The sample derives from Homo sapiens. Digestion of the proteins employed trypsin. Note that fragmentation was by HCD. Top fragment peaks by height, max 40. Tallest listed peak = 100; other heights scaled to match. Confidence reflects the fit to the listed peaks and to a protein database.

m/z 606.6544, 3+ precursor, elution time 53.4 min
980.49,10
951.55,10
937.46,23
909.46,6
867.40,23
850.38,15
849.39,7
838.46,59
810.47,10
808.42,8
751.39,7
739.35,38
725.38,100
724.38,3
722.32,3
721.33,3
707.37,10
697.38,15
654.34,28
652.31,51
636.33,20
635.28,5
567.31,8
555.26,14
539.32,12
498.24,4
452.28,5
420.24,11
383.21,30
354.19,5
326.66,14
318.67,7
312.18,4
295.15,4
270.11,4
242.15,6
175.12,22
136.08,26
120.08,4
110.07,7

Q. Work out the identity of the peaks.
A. y1+ +R at 175.12 | y2+ +H at 312.18 | y3+ +A at 383.21 | y4+ +D at 498.24 | y5+ +G at 555.26 | y6+ +P at 652.31 | y6++ at 326.66 | y7+ +S at 739.35 | y8+ +Q at 867.40 | y9+ +L at 980.49 | b1+ +(tmtpro)-D at 420.24 | b2+ +F at 567.31 | b3+ +S at 654.34 | b4+ +A at 725.38 | b5+ +L at 838.46 | b6+ +L at 951.55 | y2-NH3+ at 295.15 | y6-NH3+ at 635.28 | y7-H2O+ at 721.33 | y7-NH3+ at 722.32 | y8-H2O+ at 849.39 | y8-NH3+ at 850.38 | b3-H2O+ at 636.33 | b4-H2O+ at 707.37 | a2+ at 539.32 | a4+ at 697.38 | a5+ at 810.47 | internal-LQ at 242.15 | internal-PGD at 270.11 | imm(H) at 110.07 | imm(F) at 120.08

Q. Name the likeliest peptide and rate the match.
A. (tmtpro)-DFSALLQSPGDAHR [0.99]

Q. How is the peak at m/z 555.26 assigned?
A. The annotation at m/z 555.26 is y5+, which stands for the last 5 residues (GDAHR), charge 1+.